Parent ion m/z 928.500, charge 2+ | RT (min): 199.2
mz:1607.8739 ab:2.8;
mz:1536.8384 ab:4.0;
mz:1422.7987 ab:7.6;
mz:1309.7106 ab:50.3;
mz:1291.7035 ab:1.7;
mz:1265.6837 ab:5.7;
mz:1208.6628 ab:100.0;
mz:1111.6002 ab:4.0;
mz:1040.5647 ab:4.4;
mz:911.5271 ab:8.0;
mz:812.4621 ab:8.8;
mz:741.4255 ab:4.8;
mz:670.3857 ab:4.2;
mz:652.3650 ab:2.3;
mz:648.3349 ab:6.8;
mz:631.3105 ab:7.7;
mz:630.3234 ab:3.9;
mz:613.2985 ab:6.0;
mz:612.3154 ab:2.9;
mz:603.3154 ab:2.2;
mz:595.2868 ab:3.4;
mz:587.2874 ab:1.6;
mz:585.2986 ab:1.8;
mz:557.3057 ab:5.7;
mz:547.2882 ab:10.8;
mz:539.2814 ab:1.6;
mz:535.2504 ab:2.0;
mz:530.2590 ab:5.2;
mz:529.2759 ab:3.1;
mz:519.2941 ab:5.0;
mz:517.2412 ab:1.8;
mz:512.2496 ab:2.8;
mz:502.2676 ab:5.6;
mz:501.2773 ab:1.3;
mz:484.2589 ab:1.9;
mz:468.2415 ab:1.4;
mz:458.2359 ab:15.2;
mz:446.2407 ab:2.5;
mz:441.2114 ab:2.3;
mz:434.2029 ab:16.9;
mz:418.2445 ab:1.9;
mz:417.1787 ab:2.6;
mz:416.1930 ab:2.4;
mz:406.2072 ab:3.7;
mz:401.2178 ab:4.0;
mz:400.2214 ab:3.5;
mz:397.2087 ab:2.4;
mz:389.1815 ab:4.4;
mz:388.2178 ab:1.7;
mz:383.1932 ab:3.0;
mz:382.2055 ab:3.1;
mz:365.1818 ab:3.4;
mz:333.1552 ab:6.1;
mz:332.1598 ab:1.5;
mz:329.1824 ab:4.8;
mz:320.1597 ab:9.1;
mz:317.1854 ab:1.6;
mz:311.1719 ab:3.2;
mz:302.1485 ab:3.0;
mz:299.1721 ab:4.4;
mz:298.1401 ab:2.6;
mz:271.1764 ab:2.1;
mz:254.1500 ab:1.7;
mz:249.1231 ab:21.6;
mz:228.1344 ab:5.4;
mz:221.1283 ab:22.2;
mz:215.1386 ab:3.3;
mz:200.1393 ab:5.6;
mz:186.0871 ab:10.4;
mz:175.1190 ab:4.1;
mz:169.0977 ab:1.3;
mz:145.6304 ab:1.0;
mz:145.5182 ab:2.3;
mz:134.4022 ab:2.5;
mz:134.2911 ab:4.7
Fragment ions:
169.0977  PA internal
175.1190  y1
186.0871  AN internal
200.1393  NI-CO internal
215.1386  IT internal
221.1283  a2
228.1344  NI internal
249.1231  b2
254.1500  VGP internal
298.1401  PAE internal
299.1721  ANI internal
302.1485  b3-H2O
311.1719  NIT-H2O internal
320.1597  b3
329.1824  NIT internal
333.1552  FAN internal
383.1932  VGPE internal
397.2087  PAEV internal
400.2214  ANIT internal
401.2178  y3
406.2072  a4
416.1930  b4-H2O
417.1787  b4-NH3
434.2029  b4
441.2114  y4-NH3
446.2407  FANI internal
458.2359  y4
468.2415  PAEVA internal
519.2941  a5
529.2759  b5-H2O
530.2590  b5-NH3
539.2814  PAEVAA internal
547.2882  b5
557.3057  y5
630.3234  b6-H2O
631.3105  b6-NH3
648.3349  b6
670.3857  y6
741.4255  y7
812.4621  y8
911.5271  y9
1040.5647  y10
1111.6002  y11
1208.6628  y12
1291.7035  y13-H2O
1309.7106  y13
1422.7987  y14
1536.8384  y15
1607.8739  y16
Peptide call: TFANITPAEVAALVGPER
Confidence: 0.99
Order not shown by the fragments: T1-F2, P16-E17

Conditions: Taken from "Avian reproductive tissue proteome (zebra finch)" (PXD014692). Species: Taeniopygia guttata. Sample details: run type: fraction series; extract: RIPA buffer protein extract, SDS-PAGE in-gel tryptic digest. enzyme=trypsin. Fragmentation: HCD; instrument: Q Exactive.